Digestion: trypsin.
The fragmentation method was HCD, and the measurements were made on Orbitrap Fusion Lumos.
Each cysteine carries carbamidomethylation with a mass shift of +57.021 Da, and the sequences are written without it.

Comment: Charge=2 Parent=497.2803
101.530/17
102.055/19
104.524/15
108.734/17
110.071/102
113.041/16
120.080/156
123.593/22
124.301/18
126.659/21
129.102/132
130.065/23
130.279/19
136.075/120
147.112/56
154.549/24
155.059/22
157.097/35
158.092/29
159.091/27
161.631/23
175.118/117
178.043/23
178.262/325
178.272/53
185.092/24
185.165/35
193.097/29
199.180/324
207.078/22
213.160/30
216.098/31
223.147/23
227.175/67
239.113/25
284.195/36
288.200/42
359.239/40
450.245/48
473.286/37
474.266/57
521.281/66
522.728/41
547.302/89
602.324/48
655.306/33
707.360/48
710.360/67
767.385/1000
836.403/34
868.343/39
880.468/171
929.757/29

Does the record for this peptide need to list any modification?
None to report.

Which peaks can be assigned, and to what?
immonium Y = 136.075, y1-NH3 = 158.092, y1 = 175.118, a2 = 199.180, b2 = 227.175, b3 = 284.195, y2 = 288.200, y4 = 547.302, y5 = 710.360, y6 = 767.385, y7 = 880.468

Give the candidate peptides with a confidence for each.
LLGYMQLR
Estimated probability: 0.99
Other candidates: none